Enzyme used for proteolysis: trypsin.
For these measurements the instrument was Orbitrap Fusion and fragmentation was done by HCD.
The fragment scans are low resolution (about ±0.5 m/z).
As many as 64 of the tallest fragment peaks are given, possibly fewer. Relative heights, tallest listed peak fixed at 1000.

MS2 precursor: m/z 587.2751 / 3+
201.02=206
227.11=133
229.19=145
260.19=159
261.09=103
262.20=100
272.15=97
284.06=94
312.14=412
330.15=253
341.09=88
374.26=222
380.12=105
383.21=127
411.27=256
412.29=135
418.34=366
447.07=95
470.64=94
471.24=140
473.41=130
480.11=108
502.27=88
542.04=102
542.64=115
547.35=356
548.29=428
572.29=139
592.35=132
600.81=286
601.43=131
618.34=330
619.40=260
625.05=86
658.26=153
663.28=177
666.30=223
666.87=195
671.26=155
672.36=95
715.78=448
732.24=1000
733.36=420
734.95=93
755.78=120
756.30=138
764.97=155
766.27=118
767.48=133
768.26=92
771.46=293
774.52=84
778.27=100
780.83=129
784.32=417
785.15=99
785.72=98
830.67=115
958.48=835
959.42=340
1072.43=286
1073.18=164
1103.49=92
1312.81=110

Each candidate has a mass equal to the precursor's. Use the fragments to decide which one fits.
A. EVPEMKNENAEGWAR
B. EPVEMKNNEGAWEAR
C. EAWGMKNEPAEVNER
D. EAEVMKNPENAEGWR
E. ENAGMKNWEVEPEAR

Pick D, EAEVMKNPENAEGWR. Matches (b and y ions) = 3 for A, 3 for B, 4 for C, 13 for D and 1 for E.

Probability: 99%
Peak annotations:
  201.02 b2
  312.14 b3-H2O
  330.15 b3
  411.27 b4-H2O
  418.34 y3
  480.11 y8 2+
  547.35 y4
  600.81 y10 2+
  618.34 y5
  666.30 y11 2+
  715.78 y12 2+
  732.24 y6
  733.36 y6 isotope
  780.83 y13 2+
  784.32 b14-H2O 2+ or b7-H2O
  958.48 y8
  959.42 y8 isotope
  1072.43 y9